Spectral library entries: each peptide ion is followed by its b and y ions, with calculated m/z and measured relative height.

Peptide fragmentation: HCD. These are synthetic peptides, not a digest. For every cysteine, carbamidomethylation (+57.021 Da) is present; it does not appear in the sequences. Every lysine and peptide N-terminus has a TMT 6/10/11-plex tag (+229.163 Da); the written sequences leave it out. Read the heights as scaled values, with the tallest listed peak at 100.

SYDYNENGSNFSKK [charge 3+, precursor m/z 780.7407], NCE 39
317.202	35	b1
367.270	5	y2^2+
376.276	44	y1
410.786	6	y3^2+
480.266	15	b2
484.321	13	y4^2+
541.342	8	y5^2+
584.858	7	y6^2+
595.292	100	b3
613.369	24	y7^2+
670.390	18	y8^2+
733.534	8	y2
734.912	7	y9^2+
758.356	20	b4
791.933	10	y10^2+
820.566	19	y3
872.399	19	b5
873.465	19	y11^2+
930.978	6	y12^2+
967.634	10	y4
1001.441	17	b6
1012.510	6	y13^2+
1081.677	6	y5
1115.484	9	b7
1225.730	7	y7
1259.538	4	b9

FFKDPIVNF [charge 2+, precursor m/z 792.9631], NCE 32
166.086	1	y1
280.129	3	y2
377.239	5	b1
379.198	1	y3
498.800	100	b4^2+
524.307	2	b2
547.326	9	b5^2+
589.334	6	y5
603.868	53	b6^2+
653.402	49	b7^2+
710.424	35	b8^2+
881.565	3	b3
996.592	18	b4
1061.619	2	y7
1206.729	7	b6
1208.688	5	y8
1305.797	4	b7

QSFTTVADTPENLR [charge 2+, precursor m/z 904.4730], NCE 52
175.119	92	y1
288.203	16	y2
358.229	100	b1
402.246	20	y3
445.261	71	b2
531.289	2	y4
592.329	35	b3
628.341	13	y5
693.377	26	b4
729.389	8	y6
794.425	16	b5
893.493	2	b6
964.530	2	b7
1079.557	3	b8

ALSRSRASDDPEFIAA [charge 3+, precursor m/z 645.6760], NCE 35
161.092	16	y2
274.176	1	y3
450.782	2	b6^2+
529.817	1	b8^2+
587.331	27	b9^2+
644.844	100	b10^2+
647.340	2	y6
693.370	1	b11^2+
757.892	31	b12^2+
831.426	16	b13^2+
887.968	2	b14^2+

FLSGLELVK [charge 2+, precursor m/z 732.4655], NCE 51
376.276	36	y1
377.239	100	b1
475.344	12	y2
490.323	34	b2
577.355	28	b3
588.428	5	y3
634.376	48	b4
717.471	2	y4
747.460	19	b5
876.503	17	b6
989.587	1	b7

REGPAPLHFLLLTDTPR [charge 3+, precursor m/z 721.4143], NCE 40
175.119	49	y1
272.172	18	y2
286.671	4	b3^2+
335.198	5	b4^2+
370.716	17	b5^2+
373.219	50	y3
386.271	11	b1
419.243	47	b6^2+
475.785	34	b7^2+
488.246	4	y4
515.314	6	b2
544.314	100	b8^2+
589.294	17	y5
606.840	2	y10^2+
617.848	43	b9^2+
663.382	2	y11^2+
669.388	4	b4
674.390	24	b10^2+
702.378	31	y6
711.909	2	y12^2+
730.932	8	b11^2+
740.425	19	b5
787.474	4	b12^2+
815.462	39	y7
837.478	9	b6
895.512	4	b14^2+
928.546	49	y8
950.562	52	b7
994.562	3	b16^2+
1075.615	50	y9
1087.621	7	b8
1212.674	13	y10
1234.689	3	b9
1325.758	6	y11

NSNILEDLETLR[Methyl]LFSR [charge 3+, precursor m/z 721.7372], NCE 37
175.119	36	y1
262.151	8	y2
344.213	17	b1
346.714	2	y5^2+
403.256	9	y6^2+
409.219	10	y3
431.245	12	b2
453.780	29	y7^2+
518.301	5	y8^2+
522.303	20	y4
545.288	58	b3
574.843	100	y9^2+
632.356	20	y10^2+
658.372	65	b4
696.878	4	y11^2+
753.420	6	y12^2+
771.456	21	b5
809.962	4	y13^2+
821.454	5	b12^2+
866.983	4	y14^2+
900.499	13	b6
910.499	12	y15^2+
951.530	4	b14^2+
995.046	18	b15^2+
1015.526	54	b7
1257.652	3	b9